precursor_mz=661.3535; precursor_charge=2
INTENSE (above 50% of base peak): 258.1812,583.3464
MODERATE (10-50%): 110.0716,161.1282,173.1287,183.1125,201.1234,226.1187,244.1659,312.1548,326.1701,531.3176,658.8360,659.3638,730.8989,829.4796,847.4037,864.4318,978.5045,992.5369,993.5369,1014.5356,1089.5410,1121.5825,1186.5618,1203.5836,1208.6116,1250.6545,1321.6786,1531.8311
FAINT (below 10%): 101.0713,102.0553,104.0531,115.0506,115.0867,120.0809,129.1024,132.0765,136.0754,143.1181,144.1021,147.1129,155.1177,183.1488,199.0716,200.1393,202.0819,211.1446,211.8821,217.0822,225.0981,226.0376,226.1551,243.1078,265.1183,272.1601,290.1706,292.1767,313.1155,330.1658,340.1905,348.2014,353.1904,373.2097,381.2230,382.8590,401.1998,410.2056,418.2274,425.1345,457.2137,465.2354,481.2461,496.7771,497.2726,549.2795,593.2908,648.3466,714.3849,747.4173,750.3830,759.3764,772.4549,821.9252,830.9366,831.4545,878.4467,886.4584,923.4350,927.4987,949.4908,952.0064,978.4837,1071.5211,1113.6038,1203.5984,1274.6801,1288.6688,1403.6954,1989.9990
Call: LSEYGLQLQE[Methyl]K
Match confidence: low, 55%
Next best: LSEYGLQLQEK[Methyl], very low, 35%
Protein match: Small ribosomal subunit protein uS4 (rpsD, P21466); Position in protein: 44-54; Organism: Bacillus subtilis
Assigned peaks (best match): 101.0713 [Imm-Q]; 102.0553 [Imm-E]; 129.1024 [y1-H2O]; 136.0754 [Imm-Y]; 147.1129 [y1]; 173.1287 [a2]; 183.1125 [b2-H2O]; 201.1234 [b2]; 272.1601 [y2-H2O]; 290.1706 [y2]; 312.1548 [b3-H2O]; 330.1658 [b3]; 401.1998 [y3-NH3]; 418.2274 [y3]; 496.7771 [y8^2]; 531.3176 [y4]; 659.3638 [y5]; 772.4549 [y6]; 829.4796 [y7]; 886.4584 [b8-H2O]; 992.5369 [y8]; 1014.5356 [b9-H2O]; 1121.5825 [y9]; 1208.6116 [y10]

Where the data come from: The sample was taken from Bacillus subtilis subsp. subtilis str. 168. Sample details: strain: 168. Cleaved with trypsin. Instrument: Q Exactive.